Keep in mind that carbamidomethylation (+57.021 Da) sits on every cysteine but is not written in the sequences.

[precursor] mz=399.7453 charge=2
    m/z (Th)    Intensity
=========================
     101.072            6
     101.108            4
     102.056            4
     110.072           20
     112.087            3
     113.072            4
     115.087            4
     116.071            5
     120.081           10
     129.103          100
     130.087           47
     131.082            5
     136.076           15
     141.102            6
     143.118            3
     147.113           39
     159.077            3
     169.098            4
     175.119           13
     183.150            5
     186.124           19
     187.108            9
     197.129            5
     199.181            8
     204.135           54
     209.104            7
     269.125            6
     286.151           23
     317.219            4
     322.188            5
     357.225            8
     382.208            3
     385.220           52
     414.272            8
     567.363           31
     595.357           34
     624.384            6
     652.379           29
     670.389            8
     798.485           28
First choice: [Acetyl]-SRVPLGK - confident, 99%
Mods: acetylation on the N-terminus | Calculated monoisotopic mass: 797.4759 Da | Precursor mass error: +0.1 ppm | Share of listed intensity explained: 79% | Observed mass: 797.476 Da | Residues whose order the peaks leave open: S1-R2
Identified fragments:
101.108	imm K
102.056	a1+
112.087	imm R-NH3
129.103	y1-H2O+
130.087	y1-NH3+
147.113	y1+
186.124	y2-H2O+
187.108	y2-NH3+
197.129	int(VP)
204.135	y2+
269.125	b2-NH3+
286.151	b2+
317.219	y3+
357.225	a3+
385.220	b3+
414.272	y4+
567.363	a5+
595.357	b5+
624.384	a6+
652.379	b6+
798.485	p+

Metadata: Conditions of this sample: organism: Mus musculus. Digestion was done with trypsin. MS used: Q Exactive HF. Fragments with a clear isotope pattern were recalculated as singly charged ions.